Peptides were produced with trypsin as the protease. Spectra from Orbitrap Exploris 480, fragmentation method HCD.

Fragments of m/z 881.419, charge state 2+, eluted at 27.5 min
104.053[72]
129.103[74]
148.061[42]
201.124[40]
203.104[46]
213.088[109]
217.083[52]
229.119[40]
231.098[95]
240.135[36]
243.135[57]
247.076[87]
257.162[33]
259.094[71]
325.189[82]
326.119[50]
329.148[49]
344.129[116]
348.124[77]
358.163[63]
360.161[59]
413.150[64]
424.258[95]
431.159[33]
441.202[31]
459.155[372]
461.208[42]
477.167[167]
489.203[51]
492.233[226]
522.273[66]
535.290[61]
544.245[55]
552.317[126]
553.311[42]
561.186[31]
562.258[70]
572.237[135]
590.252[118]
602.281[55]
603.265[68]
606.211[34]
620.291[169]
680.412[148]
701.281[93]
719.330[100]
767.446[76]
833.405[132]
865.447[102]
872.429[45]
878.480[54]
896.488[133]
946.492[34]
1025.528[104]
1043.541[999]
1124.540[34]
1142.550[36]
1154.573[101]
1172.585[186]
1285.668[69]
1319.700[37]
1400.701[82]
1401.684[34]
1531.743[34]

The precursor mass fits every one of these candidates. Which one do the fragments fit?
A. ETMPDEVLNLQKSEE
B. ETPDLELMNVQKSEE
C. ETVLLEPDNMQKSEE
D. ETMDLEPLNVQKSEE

Choice D, ETMDLEPLNVQKSEE.

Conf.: very high
Peak identities:
m/z 1043.541: y9
m/z 459.155: b4-H2O
m/z 492.233: y4
m/z 1172.585: y10
m/z 620.291: y5
m/z 477.167: b4
m/z 680.412: internal PLNVQK
m/z 572.237: b5-H2O
m/z 833.405: y7
m/z 552.317: internal PLNVQ
m/z 590.252: b5
m/z 344.129: b3-H2O
m/z 213.088: b2-H2O
m/z 1025.528: y9-H2O
m/z 1154.573: y10-H2O
m/z 231.098: b2
m/z 424.258: internal PLNV
m/z 701.281: b6-H2O
m/z 247.076: internal MD
m/z 325.189: internal PLN
m/z 1400.701: y12
m/z 348.124: internal TMD
m/z 104.053: imm. M
m/z 259.094: y2-H2O
m/z 562.258: a5
m/z 1285.668: y11
m/z 603.265: y5-NH3
m/z 522.273: y9 2+
m/z 358.163: internal DLE
m/z 360.161: internal MDL
m/z 243.135: internal LE
m/z 602.281: y5-H2O
m/z 217.083: internal SE
m/z 489.203: internal MDLE
m/z 203.104: a2
m/z 461.208: internal TMDL
m/z 148.061: y1
m/z 229.119: internal DL
m/z 201.124: internal DL-CO
m/z 1142.550: b10
m/z 1531.743: y13
m/z 946.492: y8
m/z 1124.540: b10-H2O
m/z 257.162: internal QK